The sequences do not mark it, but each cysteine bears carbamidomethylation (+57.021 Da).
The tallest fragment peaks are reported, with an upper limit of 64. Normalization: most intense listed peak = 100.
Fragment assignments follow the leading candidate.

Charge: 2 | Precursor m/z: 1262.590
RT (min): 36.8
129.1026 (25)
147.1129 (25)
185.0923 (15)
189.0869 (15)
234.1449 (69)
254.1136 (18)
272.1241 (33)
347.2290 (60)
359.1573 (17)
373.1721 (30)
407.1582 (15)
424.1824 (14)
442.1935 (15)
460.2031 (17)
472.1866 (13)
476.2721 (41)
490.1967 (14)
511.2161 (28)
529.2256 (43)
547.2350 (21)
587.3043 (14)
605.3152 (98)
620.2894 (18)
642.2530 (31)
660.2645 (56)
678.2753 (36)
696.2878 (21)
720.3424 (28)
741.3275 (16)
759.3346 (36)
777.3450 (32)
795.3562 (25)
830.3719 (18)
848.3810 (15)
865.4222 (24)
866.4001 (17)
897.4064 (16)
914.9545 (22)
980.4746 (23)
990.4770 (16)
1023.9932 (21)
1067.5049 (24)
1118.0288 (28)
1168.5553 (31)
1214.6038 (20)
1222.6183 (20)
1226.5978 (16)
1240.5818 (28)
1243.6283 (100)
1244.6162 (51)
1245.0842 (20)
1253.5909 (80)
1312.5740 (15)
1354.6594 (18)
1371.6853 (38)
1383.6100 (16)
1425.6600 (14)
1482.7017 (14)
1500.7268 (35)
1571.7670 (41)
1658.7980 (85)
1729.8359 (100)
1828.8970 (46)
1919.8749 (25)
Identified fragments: y1 +K (147.1129) | y2 +S (234.1449) | y3 +L (347.2290) | y4 +E (476.2721) | y5 +E (605.3152) | y6 +D (720.3424) | y9 +GNV (990.4770) | y11 +PR (1243.6283) | y12 +Q (1371.6853) | y13 +E (1500.7268) | y14 +A (1571.7670) | y15 +S (1658.7980) | y16 +A (1729.8359) | y16++ (865.4222) | y17 +V (1828.8970) | y17++ (914.9545) | y18++ +M (980.4746) | y19++ +S (1023.9932) | y20++ +S (1067.5049) | y21++ +T (1118.0288) | y22++ +T (1168.5553) | b2 +TS (189.0869) | b7 (696.2878) | b8 +V (795.3562) | b9 +A (866.4001) | b19 (1919.8749) | y1-H2O (129.1026) | y5-H2O (587.3043) | y11-NH3 (1226.5978) | y12-NH3 (1354.6594) | b3-H2O (272.1241) | b4-H2O (373.1721) | b5-H2O (460.2031) | b6-H2O (547.2350) | b7-H2O (678.2753) | b8-H2O (777.3450) | b9-H2O (848.3810) | p-H2O++ (1253.5909) | int. ASAE (359.1573) | int. TSSM (407.1582)
Assignment: TSTTSSMVASAEQPRGNVDEELSK
Certainty: probable, 90%
Modified residues: none | Backbone bonds with an ion: 19 of 23 | From protein: Protein phosphatase inhibitor 2 (PPP1R2, P41236) | Location: 19-42 | Precursor neutral mass: 2523.165 Da

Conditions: Organism(s): Homo sapiens. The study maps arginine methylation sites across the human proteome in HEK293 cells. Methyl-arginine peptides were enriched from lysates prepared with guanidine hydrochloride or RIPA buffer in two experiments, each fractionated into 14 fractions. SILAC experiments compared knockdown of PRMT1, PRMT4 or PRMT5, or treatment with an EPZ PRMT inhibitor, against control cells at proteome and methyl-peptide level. Experimental condition: strain: HEK293; material: cells; extract: total proteome; method: SILAC labelling; fraction: 11. Proteins were digested with trypsin. Fragmentation was done with HCD.